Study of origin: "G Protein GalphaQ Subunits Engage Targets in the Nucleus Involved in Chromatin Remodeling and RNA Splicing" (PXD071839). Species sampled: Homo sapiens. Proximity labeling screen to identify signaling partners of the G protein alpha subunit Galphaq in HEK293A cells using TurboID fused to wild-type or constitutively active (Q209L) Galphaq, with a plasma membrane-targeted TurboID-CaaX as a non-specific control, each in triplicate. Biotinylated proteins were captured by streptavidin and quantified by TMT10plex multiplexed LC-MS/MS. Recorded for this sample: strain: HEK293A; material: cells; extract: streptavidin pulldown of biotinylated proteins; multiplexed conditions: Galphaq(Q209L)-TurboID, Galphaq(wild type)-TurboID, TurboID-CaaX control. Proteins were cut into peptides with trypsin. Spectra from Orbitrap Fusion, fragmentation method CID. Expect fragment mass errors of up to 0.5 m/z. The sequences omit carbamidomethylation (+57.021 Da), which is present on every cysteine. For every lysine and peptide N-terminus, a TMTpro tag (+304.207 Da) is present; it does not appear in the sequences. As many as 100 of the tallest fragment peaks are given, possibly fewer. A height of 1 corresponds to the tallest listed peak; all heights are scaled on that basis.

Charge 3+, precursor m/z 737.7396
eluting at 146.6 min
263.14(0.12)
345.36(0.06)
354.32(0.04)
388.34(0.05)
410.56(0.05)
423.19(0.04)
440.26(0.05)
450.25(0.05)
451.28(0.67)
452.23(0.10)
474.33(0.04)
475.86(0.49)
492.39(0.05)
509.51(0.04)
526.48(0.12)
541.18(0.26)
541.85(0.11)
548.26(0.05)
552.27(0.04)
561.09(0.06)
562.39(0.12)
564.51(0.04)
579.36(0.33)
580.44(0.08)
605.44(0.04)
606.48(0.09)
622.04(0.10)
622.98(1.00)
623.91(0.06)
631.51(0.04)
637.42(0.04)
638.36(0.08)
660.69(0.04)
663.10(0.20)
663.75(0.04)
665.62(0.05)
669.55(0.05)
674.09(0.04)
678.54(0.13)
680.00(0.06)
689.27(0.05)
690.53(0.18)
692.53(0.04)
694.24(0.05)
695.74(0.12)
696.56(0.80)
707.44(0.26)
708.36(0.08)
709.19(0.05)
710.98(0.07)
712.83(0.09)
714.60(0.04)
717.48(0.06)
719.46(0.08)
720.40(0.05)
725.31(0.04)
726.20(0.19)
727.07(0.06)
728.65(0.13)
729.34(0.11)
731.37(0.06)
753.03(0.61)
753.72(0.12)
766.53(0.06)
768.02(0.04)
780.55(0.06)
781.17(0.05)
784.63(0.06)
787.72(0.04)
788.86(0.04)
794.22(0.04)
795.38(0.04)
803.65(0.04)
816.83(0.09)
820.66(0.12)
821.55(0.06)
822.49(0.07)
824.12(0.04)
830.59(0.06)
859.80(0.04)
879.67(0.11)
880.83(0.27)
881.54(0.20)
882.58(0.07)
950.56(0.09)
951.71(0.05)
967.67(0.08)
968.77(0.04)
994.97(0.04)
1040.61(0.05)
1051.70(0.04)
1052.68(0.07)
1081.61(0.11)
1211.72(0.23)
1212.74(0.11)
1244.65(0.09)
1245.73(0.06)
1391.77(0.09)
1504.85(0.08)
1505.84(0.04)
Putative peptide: DQFALAMYFIQQK 0.99
Molecular formula: C91[13C]14H161N19[15N]4O26S
Calculated monoisotopic mass: 2210.2055 Da
Bonds covered: 9 of 12
Source protein: Epidermal growth factor receptor substrate 15-like 1 (EPS15L1, Q9UBC2)
Protein positions: 331-343
Taxon: Homo sapiens
Order not shown by the fragments: D1-Q2, F3-A4, L5-A6
Fragment assignments: y1 451.28, y1 isotope 452.23, b6++ 475.86, b7++ 541.18, b2 548.26, y2-NH3 562.39, y2 579.36, y2 isotope 580.44, b8++ 622.98, y7++ 631.51, b9++ 696.56, y3 707.44, y3 isotope 708.36, b10++ 753.03, b4 766.53, b11++ 816.83, y4 820.66, y4 isotope 821.55, b12++ 880.83, b6 950.56, b6 isotope 951.71, y5 967.67, y5 isotope 968.77, b7 1081.61, b8 1244.65, b8 isotope 1245.73, b9 1391.77, b10 1504.85, b10 isotope 1505.84